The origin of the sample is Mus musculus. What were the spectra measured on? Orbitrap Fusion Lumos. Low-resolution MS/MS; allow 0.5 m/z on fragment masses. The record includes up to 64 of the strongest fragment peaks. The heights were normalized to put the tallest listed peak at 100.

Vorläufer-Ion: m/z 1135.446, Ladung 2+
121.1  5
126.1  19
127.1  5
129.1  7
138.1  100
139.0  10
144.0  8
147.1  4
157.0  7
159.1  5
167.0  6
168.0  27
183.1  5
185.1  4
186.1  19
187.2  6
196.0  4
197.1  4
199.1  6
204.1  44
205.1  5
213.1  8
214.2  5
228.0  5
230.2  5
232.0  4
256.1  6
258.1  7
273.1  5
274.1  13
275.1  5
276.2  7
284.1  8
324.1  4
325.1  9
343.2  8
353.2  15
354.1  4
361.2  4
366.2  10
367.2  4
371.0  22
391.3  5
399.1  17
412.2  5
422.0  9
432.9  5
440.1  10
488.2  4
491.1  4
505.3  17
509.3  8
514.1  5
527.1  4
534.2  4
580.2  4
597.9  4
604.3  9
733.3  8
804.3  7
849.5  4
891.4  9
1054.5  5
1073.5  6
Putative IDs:
#1 [Ammonia-loss]-QDGSSSASDPDADYSAEVNDEK - secure, 99%
Mods: ammonia loss on the N-terminus
Intensity explained: 28%
Cleavages seen: 11 of 21
Peak annotations: 129.1 is y(1)-H2O | 147.1 is y(1) | 199.1 is a(2) | 256.1 is a(3) | 258.1 is y(2)-H2O | 276.2 is y(2) | 284.1 is b(3) | 343.2 is a(4) | 353.2 is b(4)-H2O | 371.0 is b(4) | 391.3 is y(3) | 440.1 is b(5)-H2O | 488.2 is y(4)-NH3 | 505.3 is y(4) | 527.1 is b(6)-H2O | 604.3 is y(5) | 733.3 is y(6) | 804.3 is y(7) | 891.4 is y(8) | 1054.5 is y(9)